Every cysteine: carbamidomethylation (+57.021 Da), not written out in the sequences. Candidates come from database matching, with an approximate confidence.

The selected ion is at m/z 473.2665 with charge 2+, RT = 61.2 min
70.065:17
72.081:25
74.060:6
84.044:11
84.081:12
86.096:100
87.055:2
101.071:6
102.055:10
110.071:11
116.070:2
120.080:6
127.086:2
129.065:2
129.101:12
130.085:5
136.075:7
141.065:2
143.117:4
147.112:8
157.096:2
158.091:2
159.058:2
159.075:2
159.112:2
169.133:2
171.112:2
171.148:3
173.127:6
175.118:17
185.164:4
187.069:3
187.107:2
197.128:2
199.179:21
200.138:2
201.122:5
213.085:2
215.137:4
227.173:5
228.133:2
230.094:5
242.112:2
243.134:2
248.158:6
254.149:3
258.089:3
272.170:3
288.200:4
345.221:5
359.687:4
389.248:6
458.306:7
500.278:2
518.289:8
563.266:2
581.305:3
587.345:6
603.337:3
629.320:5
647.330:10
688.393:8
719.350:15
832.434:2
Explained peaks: 147.112 [y1 +K], 518.289 [y4 +EEL], 647.330 [y5 +E], 129.101 [y1-18], 130.085 [y1-17], 500.278 [y4-18], 629.320 [y5-18], 84.044 [E-18 immonium], 84.081 [K-17 immonium], 86.096 [L/I immonium], 102.055 [E immonium]
What it could be: {"KGLEEELK": "likely", "IIALDGDTK": "long shot"}
The evidence is split between these peptides.

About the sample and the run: The biological material was derived from Mus musculus. Sample details: treatment: proximity labeling with Lamp1 bait. Proteins were proteolysed with trypsin. Fragmentation by HCD; spectra measured on Q Exactive.